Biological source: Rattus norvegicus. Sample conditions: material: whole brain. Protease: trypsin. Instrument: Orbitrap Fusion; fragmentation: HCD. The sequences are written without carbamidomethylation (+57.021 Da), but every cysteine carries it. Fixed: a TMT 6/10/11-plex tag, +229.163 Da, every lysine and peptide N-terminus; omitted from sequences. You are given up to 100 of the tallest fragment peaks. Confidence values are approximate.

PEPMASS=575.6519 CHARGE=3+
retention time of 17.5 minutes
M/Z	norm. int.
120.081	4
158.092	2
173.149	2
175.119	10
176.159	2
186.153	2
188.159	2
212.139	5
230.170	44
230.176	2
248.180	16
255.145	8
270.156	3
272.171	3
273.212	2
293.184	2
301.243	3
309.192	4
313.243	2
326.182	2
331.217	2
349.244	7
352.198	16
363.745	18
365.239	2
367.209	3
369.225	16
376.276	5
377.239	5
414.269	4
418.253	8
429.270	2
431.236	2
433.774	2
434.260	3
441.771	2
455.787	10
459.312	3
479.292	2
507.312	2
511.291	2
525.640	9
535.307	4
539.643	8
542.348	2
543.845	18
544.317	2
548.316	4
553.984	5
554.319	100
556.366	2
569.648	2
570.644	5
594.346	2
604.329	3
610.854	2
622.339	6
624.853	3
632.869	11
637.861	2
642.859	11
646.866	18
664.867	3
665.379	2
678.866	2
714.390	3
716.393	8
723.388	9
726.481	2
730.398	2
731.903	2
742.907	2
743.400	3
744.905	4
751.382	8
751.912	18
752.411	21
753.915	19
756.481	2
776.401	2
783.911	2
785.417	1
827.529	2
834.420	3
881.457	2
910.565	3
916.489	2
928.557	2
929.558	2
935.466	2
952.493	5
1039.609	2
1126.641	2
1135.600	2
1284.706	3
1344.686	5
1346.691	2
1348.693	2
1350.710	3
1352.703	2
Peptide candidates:
#1 FGTSEM[Oxidation]TKPPR, high, 99%
Modified residues: oxidation on M6; Molecular formula: C70[13C]8H127N17[15N]2O22S; Monoisotopic mass: 1723.9333 Da; Error: +0.3 ppm; Organism: Rattus norvegicus; Neutral mass: 1723.934 Da; Order not shown by the fragments: none
Assigned peaks: [(120.081, "imm. F"), (158.092, "y1-NH3"), (175.119, "y1"), (230.170, "whole tag"), (255.145, "y2-NH3"), (272.171, "y2"), (349.244, "a1"), (352.198, "y3-NH3"), (363.745, "y4^2"), (369.225, "y3"), (377.239, "b1"), (414.269, "y5^2"), (431.236, "y9^3"), (434.260, "b2"), (507.312, "a3"), (535.307, "b3"), (554.319, "parent-CH4SO^3"), (556.366, "int(TKP)"), (569.648, "parent-H2O^3"), (594.346, "a4"), (604.329, "b4-H2O"), (622.339, "b4"), (678.866, "b8^2"), (723.388, "a5"), (726.481, "y4"), (751.382, "b5"), (827.529, "y5"), (834.420, "b6-CH4SO"), (910.565, "y6-CH4SO"), (935.466, "b7-CH4SO"), (1039.609, "y7-CH4SO"), (1126.641, "y8-CH4SO"), (1284.706, "y10-CH4SO")]